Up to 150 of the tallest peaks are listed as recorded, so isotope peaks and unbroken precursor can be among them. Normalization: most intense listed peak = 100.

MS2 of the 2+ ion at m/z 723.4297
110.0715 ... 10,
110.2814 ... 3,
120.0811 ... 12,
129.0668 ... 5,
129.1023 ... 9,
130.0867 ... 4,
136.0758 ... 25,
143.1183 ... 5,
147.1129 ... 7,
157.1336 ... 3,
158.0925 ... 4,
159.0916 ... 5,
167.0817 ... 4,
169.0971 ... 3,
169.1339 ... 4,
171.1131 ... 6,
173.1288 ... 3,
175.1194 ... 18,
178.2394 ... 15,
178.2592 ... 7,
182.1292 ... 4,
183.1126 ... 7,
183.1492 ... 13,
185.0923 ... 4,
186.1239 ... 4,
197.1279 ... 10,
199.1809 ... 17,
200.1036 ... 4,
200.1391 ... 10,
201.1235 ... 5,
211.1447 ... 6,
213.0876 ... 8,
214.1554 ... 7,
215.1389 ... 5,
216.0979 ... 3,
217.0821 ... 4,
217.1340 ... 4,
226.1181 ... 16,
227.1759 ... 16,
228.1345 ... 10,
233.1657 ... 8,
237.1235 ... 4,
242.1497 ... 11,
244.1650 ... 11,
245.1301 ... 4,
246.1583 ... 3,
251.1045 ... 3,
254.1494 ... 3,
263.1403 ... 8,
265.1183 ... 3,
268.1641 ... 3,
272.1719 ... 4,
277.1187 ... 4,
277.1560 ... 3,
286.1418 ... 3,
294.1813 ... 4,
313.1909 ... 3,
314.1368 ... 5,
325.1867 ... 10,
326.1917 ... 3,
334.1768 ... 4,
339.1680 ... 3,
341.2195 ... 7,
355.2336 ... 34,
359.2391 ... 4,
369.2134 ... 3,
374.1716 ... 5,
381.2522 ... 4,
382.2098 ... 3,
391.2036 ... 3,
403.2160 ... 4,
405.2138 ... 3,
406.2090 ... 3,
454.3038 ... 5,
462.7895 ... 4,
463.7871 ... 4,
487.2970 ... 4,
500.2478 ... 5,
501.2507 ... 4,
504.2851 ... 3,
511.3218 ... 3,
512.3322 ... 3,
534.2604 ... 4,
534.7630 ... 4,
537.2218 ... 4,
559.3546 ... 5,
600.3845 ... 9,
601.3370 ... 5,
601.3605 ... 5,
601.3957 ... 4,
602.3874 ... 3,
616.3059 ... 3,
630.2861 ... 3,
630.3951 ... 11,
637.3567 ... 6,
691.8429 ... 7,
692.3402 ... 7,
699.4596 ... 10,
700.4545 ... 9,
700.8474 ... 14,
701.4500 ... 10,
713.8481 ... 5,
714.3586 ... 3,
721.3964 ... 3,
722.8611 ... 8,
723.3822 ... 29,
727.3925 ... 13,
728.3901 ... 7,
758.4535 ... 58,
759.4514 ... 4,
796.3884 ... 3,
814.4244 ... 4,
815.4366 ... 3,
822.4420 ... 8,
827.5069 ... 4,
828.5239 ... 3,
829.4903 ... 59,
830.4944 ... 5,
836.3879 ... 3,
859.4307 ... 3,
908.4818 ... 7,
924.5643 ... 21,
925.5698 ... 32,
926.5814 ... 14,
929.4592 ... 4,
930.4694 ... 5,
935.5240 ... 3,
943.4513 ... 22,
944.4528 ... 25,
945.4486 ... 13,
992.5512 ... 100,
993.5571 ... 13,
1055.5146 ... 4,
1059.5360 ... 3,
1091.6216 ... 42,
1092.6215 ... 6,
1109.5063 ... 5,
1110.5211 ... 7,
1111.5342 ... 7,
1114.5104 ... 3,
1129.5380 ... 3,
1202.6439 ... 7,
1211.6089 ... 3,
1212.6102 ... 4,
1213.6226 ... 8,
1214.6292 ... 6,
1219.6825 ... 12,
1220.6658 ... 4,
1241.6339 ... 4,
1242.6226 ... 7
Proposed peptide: LLQVYAGAASLIAR
Confidence: very strong, 99%
Runners-up: none
Chemical formula: C66H112N18O18
Precursor mass error: +3.2 ppm
Matched intensity: 42%
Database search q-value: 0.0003
Measured neutral mass: 1444.845 Da
Order not shown by the fragments: G7-A8, S10-L11
Peaks accounted for: int AG = 129.07; immonium Y = 136.08; y1-NH3 = 158.09; int SL-CO = 173.13; y1 = 175.12; int SL-H2O = 183.11; a2 = 199.18; int AGA = 200.10; int QV-CO = 200.14; int SL = 201.12; int LQ-CO = 214.16; b2 = 227.18; int QV = 228.13; int LQ = 242.15; y2 = 246.16; int VY = 263.14; int VYA = 334.18; int LQV = 341.22; b3 = 355.23; y3 = 359.24; b4 = 454.30; int LQVY = 504.29; y5 = 559.35; y12-H2O²⁺ = 601.34; y6 = 630.40; y8 = 758.45; y8 13C = 759.45; y9 = 829.49; y9 13C = 830.49; y10 = 992.55; y10 13C = 993.56; y11 = 1091.62; y11 13C = 1092.62; y12-NH3 = 1202.64; y12 = 1219.68
Looks chimeric with: IRDDLNTDPSLPQVIAQIR [z=3] - y4 = 487.30; b4 = 500.25; y5 = 600.38; y7 = 827.51; y8 = 924.56; b8 = 943.45

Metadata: Taxon: Moorella thermoacetica ATCC 39073. The proteins were cleaved with trypsin. The measurements used Orbitrap Fusion Lumos as the mass spectrometer and HCD for fragmentation.